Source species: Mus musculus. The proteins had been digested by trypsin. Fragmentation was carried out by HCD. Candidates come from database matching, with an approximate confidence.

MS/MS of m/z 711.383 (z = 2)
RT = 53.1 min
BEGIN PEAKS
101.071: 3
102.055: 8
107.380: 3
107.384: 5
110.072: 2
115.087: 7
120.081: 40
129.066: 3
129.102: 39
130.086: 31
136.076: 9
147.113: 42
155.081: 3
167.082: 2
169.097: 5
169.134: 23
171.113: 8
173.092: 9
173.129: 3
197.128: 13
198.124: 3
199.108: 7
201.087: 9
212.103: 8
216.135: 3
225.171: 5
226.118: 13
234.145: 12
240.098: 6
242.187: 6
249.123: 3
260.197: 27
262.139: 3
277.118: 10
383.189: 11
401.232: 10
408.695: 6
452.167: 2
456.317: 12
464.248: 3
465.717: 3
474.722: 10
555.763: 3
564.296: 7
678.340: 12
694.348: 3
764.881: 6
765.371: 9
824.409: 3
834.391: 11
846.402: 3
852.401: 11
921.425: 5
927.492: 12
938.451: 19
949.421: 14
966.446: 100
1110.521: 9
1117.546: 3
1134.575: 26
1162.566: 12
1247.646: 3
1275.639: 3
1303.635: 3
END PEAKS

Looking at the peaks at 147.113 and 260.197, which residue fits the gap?
The separation is 113.084, consistent with leucine or isoleucine (L/I) at residue mass 113.084.

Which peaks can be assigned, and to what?
* 147.113 = y1 +K
* 260.197 = y2 +L
* 456.317 = y4 +PV
* 401.232 = b3 +RLM
* 564.296 = b4 +Y
* 678.340 = b5 +N
* 765.371 = b6 +S
* 383.189 = b6^2
* 852.401 = b7 +S
* 966.446 = b8 +N
* 1162.566 = b10 +PV
* 129.102 = y1-H2O
* 130.086 = y1-NH3
* 242.187 = y2-H2O
* 1247.646 = y11-H2O
* 834.391 = b7-H2O
* 949.421 = b8-NH3
* 474.722 = b8-H2O^2
* 824.409 = a7
* 938.451 = a8
* 1134.575 = a10
* 169.134 = int. PV-CO
* 197.128 = int. PV
* 212.103 = int. NP
* 136.076 = imm(Y)

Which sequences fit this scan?
RLMYNSSNPVLK (prob. 99%)

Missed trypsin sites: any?
Count: 1. Location: after R1.

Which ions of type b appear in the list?
b3, b4, b5, b6, b7, b8 and b10.

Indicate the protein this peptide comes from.
Unconventional myosin-Id (Myo1d, Q5SYD0), residues 533 to 544.